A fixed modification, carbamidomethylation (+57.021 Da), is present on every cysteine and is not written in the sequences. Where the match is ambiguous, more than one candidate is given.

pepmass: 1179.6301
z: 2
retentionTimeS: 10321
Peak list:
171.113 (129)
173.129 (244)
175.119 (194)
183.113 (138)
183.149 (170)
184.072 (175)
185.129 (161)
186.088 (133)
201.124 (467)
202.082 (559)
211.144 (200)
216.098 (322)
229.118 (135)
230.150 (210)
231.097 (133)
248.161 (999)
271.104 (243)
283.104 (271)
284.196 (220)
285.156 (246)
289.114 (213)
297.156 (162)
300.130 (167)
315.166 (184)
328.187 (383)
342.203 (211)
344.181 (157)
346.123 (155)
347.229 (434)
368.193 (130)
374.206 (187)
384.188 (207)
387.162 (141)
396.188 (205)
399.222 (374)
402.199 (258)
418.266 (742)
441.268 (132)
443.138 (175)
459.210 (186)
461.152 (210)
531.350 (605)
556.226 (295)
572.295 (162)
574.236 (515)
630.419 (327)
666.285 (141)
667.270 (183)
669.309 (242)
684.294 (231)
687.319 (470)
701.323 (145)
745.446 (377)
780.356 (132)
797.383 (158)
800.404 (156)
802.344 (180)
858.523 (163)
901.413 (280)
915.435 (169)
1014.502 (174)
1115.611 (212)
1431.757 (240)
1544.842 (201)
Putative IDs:
1. LSNSQGNLLDDTELIDVLAVTK (99%)
Cleavages seen: 13 of 21
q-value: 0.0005
From protein: AAA+ ATPase domain-containing protein (CHLRE_11g476050v5, A0A2K3D8D3)
Neutral mass: 2357.246 Da
Explained peaks: 248.161 -> y(2), 418.266 -> y(4), 531.350 -> y(5), 202.082 -> SN internal, 201.124 -> b(2), 347.229 -> y(3), 328.187 -> IDV internal, 745.446 -> y(7), 399.222 -> DVLA internal, 630.419 -> y(6), 216.098 -> SQ internal, 402.199 -> b(4), 285.156 -> GNL internal, 173.129 -> a(2), 271.104 -> SNS-H2O internal, 1431.757 -> y(13), 684.294 -> b(7)-NH3, 284.196 -> VLA internal, 289.114 -> SNS internal, 342.203 -> LLD internal, 461.152 -> DDTE internal, 230.150 -> y(2)-H2O, 384.188 -> b(4)-H2O, 1544.842 -> y(14), 374.206 -> a(4), 459.210 -> DTEL internal, 315.166 -> b(3), 184.072 -> SN-H2O internal, 300.130 -> QGN internal, 858.523 -> y(8), 297.156 -> b(3)-H2O, 185.129 -> LA internal, 797.383 -> b(8)-NH3, 344.181 -> TEL internal, 346.123 -> DTE internal, 701.323 -> b(7), 387.162 -> NSQG internal, 183.113 -> b(2)-H2O, 229.118 -> LD internal, 186.088 -> QG internal, 231.097 -> TE internal, 441.268 -> LIDV internal, 171.113 -> AV internal

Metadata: Sample organism: Chlamydomonas reinhardtii. Conditions of this sample: strain: M32; genotype: wild type; material: isolated cilia. Digestion was done with trypsin. Instrument = Q Exactive HF; fragmentation = HCD.